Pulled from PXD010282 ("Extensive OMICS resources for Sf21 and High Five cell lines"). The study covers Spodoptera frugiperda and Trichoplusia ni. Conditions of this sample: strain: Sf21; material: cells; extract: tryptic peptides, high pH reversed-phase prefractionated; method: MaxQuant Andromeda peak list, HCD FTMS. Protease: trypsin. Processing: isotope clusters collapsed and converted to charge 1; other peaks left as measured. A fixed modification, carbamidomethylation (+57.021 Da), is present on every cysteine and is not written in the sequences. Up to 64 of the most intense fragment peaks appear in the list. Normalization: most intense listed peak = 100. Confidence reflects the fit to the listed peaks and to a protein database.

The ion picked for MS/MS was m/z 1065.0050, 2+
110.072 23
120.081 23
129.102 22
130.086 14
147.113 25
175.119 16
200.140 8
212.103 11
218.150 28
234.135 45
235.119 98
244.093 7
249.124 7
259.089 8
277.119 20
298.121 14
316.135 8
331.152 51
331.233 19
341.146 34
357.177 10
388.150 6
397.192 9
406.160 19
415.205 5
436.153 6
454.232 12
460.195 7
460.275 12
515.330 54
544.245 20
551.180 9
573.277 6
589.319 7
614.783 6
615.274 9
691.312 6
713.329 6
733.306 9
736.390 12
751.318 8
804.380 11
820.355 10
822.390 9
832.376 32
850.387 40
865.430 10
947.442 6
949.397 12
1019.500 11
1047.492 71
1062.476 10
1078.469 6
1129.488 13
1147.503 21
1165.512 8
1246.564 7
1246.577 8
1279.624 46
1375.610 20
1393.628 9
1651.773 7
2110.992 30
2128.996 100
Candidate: HPNEICVPMSVEFEELAK
P(correct): 0.55
Other possibilities: HPNEICVPMSVEFEEIAK [0.40]
Matched peaks (best match):
immonium H	110.07
immonium F	120.08
y1-H2O	129.10
y1-NH3	130.09
y1	147.11
y2-H2O	200.14
int. PN	212.10
y2	218.15
b2	235.12
int. NE	244.09
int. EF-CO	249.12
int. EE	259.09
int. EF	277.12
int. PMS-H2O	298.12
int. PMS	316.14
b3-H2O	331.15
y3	331.23
int. PNE	341.15
int. NEI	357.18
int. EFE-H2O	388.15
int. EFE	406.16
int. VPMS	415.21
int. PNEI	454.23
b4-H2O	460.20
y4	460.28
int. PMSVE	544.25
b5-H2O	573.28
y5	589.32
int. PMSVEF	691.31
int. PNEICV	713.33
b6-H2O	733.31
y6	736.39
b6	751.32
a7	822.39
b7-H2O	832.38
b7	850.39
y7	865.43
b8	947.44
b10-H2O	1147.50
b10	1165.51
b11-H2O	1246.58
y11	1279.62
b12-H2O	1375.61
b12	1393.63
prec	2129.00